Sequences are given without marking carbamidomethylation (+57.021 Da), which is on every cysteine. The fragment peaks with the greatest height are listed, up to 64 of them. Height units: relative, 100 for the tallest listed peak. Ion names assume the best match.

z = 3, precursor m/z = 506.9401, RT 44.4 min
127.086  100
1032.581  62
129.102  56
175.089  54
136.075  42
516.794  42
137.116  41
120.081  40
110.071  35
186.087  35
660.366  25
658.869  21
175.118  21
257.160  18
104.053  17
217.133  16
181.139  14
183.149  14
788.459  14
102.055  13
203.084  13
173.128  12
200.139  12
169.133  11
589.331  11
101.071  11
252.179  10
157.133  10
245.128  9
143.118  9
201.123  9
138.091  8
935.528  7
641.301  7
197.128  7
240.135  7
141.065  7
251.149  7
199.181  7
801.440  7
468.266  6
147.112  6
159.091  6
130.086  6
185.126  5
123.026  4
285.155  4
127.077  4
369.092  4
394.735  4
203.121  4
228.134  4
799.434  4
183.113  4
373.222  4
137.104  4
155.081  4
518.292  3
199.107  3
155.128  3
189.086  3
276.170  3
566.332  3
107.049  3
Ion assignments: 102.055 imm(E) | 104.053 imm(M) | 120.081 imm(F) | 175.089 a2 | 175.118 y1 | 186.087 internal GGA | 203.084 b2 | 228.134 internal GAV | 285.155 internal GGAV | 373.222 internal PFK | 394.735 y7++ | 468.266 y8++ | 516.794 y9++ | 518.292 y4 | 566.332 y10++ | 589.331 y5 | 658.869 y13++ | 660.366 y6 | 788.459 y7 | 935.528 y8 | 1032.581 y9
ID: AMGGAVPFKAALTER, 99%
PTMs: none | Chemical formula: C67H111N19O19S | Calculated mass: 1517.8024 Da | Error: -2.6 ppm | Bond coverage: 9 of 14 | Organism: Homo sapiens | Residues the ladder does not order: A1-M2, G3-A5, L12-E14

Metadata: The biological source of the sample is Homo sapiens. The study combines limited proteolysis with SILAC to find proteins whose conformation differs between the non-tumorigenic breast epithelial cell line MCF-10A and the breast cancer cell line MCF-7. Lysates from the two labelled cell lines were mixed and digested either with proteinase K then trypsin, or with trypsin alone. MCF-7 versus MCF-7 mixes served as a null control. The sample: material: cell lysate; method: SILAC, Q Exactive; silac pair: MCF-10A vs MCF-7. The proteins were cleaved with trypsin. The data were collected using HCD fragmentation.